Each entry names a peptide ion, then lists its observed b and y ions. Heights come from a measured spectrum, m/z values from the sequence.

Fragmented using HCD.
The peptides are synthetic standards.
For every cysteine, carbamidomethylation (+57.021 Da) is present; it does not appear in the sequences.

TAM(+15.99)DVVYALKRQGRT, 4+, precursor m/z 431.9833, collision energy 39
120.066	2	y1
173.092	18	b2
276.167	2	y2
286.847	1	y7+++
309.178	3	y5++
310.526	1	y8+++
320.127	9	b3
333.188	5	y3
364.881	2	y9+++
373.225	10	y6++
429.767	25	y7++
435.154	32	b4
461.247	13	y4
465.286	63	y8++
534.223	7	b5
546.817	100	y9++
596.352	42	y10++
617.348	1	y5
633.291	1	b6
645.886	10	y11++
703.399	13	y12++
745.443	1	y6

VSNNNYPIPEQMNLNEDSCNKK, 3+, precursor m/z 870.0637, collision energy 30
147.113	7	y1
187.108	5	b2
275.208	5	y2
389.251	4	y3
415.194	6	b4
529.237	10	b5
554.259	3	y9++
636.313	17	y5
692.300	13	b6
740.830	5	y12++
751.340	9	y6
789.353	3	b7
805.351	3	y13++
853.877	100	y14++
880.383	7	y7
902.437	5	b8
910.419	6	y15++
958.946	36	y16++
994.426	21	y8
1040.477	9	y17++
1107.510	7	y9
1221.553	12	y10
1352.593	7	y11
1480.652	3	y12
1706.747	9	y14

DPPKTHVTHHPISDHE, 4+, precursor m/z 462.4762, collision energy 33
148.060	24	y1
213.087	15	b2
226.119	2	b6+++
285.119	34	y2
310.140	2	b3
338.674	2	b6++
349.161	89	y6++
358.165	2	y9+++
391.188	4	y10+++
400.146	8	y3
417.691	24	y7++
436.874	3	y11+++
470.557	3	y12+++
483.253	7	b13+++
486.220	9	y8++
487.178	48	y4
507.262	3	b9++
513.255	13	y13+++
536.744	17	y9++
545.606	95	y14+++
567.281	3	b15+++
575.791	3	b10++
577.957	7	y15+++
586.278	15	y10++
600.262	26	y5
654.808	15	y11++
676.341	12	b6
697.315	100	y6
705.331	32	y12++
724.376	10	b13++
769.379	7	y13++
817.905	3	y14++
834.374	10	y7
971.433	2	y8
1013.516	2	b9
1072.481	4	y9

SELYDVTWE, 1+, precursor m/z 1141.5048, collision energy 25
217.082	19	b2
330.166	62	b3
334.140	32	y2
435.187	32	y3
493.229	26	b4
534.256	14	y4
608.256	95	b5
649.283	8	y5
707.325	100	b6
808.372	89	b7
812.346	10	y6
925.430	6	y7
994.452	20	b8

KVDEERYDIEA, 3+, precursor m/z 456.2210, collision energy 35
219.098	1	y2
228.171	5	b2
343.198	3	b3
379.196	2	b6++
460.727	2	b7++
472.240	1	b4
518.241	100	b8++
574.783	10	b9++
601.283	1	b5
639.304	3	b10++
757.384	1	b6
920.447	1	b7
1035.474	5	b8
1148.558	1	b9

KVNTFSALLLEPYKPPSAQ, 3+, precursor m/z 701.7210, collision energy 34
147.076	58	y1
218.114	5	y2
402.198	6	y4
431.245	2	b8++
443.261	4	b4
444.235	25	y8++
499.251	100	y5
627.346	18	y6
748.399	13	b7
790.409	11	y7
861.483	23	b8
887.462	44	y8
974.567	31	b9
1016.505	6	y9
1087.651	5	b10
1216.694	4	b11

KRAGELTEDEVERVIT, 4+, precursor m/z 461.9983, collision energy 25
120.066	56	y1
233.150	5	y2
271.656	1	b5++
309.184	1	y5++
328.198	4	b6++
358.719	7	y6++
377.188	1	b10+++
378.722	11	b7++
443.243	19	b8++
488.319	9	y4
500.757	73	b9++
505.258	100	b13+++
538.281	100	b14+++
542.305	3	b5
565.278	92	b10++
575.976	8	b15+++
614.812	7	b11++
617.362	65	y5
655.389	4	b6
679.333	1	b12++
716.430	16	y6
756.436	2	b7
757.384	17	b13++
806.918	42	b14++
845.473	1	y7
885.479	2	b8
1000.506	2	b9
1129.548	1	b10

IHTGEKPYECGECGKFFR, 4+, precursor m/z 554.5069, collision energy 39
175.119	95	y1
251.150	100	b2
299.179	8	y4++
322.187	30	y2
327.690	7	y5++
352.198	9	b3
407.705	20	y6++
409.219	10	b4
463.740	7	b8++
469.256	85	y3
500.737	10	y8++
517.224	15	y12+++
528.261	7	b9++
538.262	11	b5
580.752	38	y9++
597.351	21	y4
645.274	15	y10++
654.372	52	y5
655.626	6	y16+++
701.312	6	y17+++
726.805	28	y11++
775.332	39	y12++
814.403	55	y6
839.379	12	y13++
943.445	14	y7
1000.467	38	y8
1160.498	26	y9
1289.540	22	y10
1452.604	12	y11

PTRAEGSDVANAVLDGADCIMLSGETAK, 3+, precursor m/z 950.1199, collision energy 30
147.113	15	y1
319.198	12	y3
407.688	14	b8++
457.222	11	b9++
492.741	14	b10++
505.262	7	y5
549.762	73	b11++
555.289	9	b5
585.281	100	b12++
592.294	52	y6
612.310	13	b6
634.815	9	b13++
705.378	37	y7
748.871	13	b15++
814.369	53	b8
836.418	62	y8
913.437	12	b9
949.502	10	y9
984.474	45	b10
1098.517	10	b11
1109.533	14	y10
1169.555	32	b12
1224.560	26	y11
1268.623	34	b13
1352.618	33	y13
1467.645	36	y14
1580.729	30	y15

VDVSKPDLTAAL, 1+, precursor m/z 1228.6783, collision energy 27
215.103	3	b2
314.171	9	b3
375.224	2	y4
401.203	18	b4
529.298	16	b5
626.351	8	b6
700.388	100	y7
741.378	21	b7
828.483	20	y8
854.462	33	b8
915.515	17	y9
955.509	29	b9
1014.583	31	y10
1026.547	36	b10
1097.584	51	b11
1129.610	2	y11

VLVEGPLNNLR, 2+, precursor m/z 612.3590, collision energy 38
175.119	13	y1
213.160	93	b2
288.203	5	y2
312.228	7	b3
363.716	8	y6++
392.227	3	y7++
402.246	6	y3
441.271	1	b4
456.749	1	y8++
516.289	16	y4
629.373	8	y5
726.426	35	y6
783.447	100	y7
912.490	75	y8
1011.558	52	y9
1124.642	4	y10

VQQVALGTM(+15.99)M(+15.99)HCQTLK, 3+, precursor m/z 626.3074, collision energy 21
147.113	1	y1
228.134	47	b2
356.193	17	b3
455.261	7	b4
526.298	6	b5
591.259	2	y9++
619.770	17	y10++
639.382	3	b6
676.312	10	y11++
711.831	32	y12++
761.365	35	y13++
825.394	100	y14++
889.423	5	y15++